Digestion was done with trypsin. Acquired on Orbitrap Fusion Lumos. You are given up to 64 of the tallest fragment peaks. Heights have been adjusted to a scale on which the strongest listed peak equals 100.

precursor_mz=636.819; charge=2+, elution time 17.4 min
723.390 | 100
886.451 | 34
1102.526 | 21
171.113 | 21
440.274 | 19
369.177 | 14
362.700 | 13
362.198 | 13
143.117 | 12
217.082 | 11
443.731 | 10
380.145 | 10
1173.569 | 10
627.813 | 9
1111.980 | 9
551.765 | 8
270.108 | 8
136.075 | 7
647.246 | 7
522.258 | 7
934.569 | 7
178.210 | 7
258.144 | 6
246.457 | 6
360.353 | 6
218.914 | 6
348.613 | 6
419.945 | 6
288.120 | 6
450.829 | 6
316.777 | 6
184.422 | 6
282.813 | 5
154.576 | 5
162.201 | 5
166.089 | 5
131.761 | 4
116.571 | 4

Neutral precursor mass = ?
M = (m/z − 1.00728) × 2 = 1271.623 Da.

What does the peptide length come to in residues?
11 amino acid residues.

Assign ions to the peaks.
Imm-Y at 136.075, a2 at 143.117, b2 at 171.113, int. SE at 217.082, b3 at 258.144, int. ASE-H2O at 270.108, int. ASE at 288.120, y6++ at 362.198, b4-H2O at 369.177, int. SEY at 380.145, y3 at 440.274, y7++ at 443.731, y9++ at 551.765, parent-H2O++ at 627.813, y6 at 723.390, y7 at 886.451, y9 at 1102.526, y10 at 1173.569

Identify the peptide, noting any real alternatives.
VASEYPADHKR
Match confidence: secure, 99%
Other possibilities: none

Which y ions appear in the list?
y3, y6, y7, y9 and y10.

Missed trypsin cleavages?
It contains 1, located after K10.

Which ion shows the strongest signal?
m/z 723.390: y6, the last 6 residues (PADHKR), charge 1+.

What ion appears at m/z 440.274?
At m/z 440.274 the ion is y3, which denotes the last 3 residues (HKR), charge 1+.